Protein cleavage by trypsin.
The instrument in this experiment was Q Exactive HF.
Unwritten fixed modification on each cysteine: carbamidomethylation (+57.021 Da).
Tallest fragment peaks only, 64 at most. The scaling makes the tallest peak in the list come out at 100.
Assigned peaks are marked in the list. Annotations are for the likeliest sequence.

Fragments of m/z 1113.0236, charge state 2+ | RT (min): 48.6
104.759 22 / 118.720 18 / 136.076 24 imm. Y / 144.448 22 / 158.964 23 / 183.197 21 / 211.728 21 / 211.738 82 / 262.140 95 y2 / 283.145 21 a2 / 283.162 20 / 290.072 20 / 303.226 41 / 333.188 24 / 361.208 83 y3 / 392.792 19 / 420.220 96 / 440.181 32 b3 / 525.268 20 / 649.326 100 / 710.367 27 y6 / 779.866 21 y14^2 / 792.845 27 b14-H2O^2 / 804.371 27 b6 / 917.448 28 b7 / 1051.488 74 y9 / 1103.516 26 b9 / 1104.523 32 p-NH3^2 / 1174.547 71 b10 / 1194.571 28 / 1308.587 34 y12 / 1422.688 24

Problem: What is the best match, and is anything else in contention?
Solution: FYEINHLDAAPEDSYVVDK
Match confidence: 99%
Alternatives: none found

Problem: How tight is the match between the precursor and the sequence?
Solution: The calculated m/z is 1113.0235, so the error is +0.1 ppm.

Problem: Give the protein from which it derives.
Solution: Large ribosomal subunit protein bL21 (rplU, P74266), residues 20 to 38.